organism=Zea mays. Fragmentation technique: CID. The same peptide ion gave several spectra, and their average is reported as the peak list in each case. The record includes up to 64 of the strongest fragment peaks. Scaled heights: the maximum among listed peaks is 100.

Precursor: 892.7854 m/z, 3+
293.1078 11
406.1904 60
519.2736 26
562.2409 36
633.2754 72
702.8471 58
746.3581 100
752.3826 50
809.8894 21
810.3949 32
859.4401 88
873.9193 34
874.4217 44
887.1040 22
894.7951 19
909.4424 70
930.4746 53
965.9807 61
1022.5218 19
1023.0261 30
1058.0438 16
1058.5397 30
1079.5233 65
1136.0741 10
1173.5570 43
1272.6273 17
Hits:
* (+42.01)-SYLLPHLHSGWAVDQAILAEEER [99%]
Molecular formula: C121H182N32O37; Monoisotopic mass: 2675.3344 Da; Explained intensity: 98%; Bonds covered: 11 of 22
Peak assignments: 746.3581 y6, 859.4401 y7, 633.2754 y5, 909.4424 b16++, 1079.5233 y19++, 965.9807 b17++, 406.1904 b3, 702.8471 b12++, 930.4746 y8, 752.3826 b13++, 874.4217 b15++ isotope, 1173.5570 y10, 562.2409 y4, 873.9193 b15++, 810.3949 b14++ isotope, 1058.5397 y9, 1023.0261 b18++ isotope, 519.2736 b4, 887.1040 prec-NH3+++, 809.8894 b14++, 1022.5218 b18++, 1272.6273 y11, 1058.0438 b19++, 293.1078 b2, 1136.0741 y20++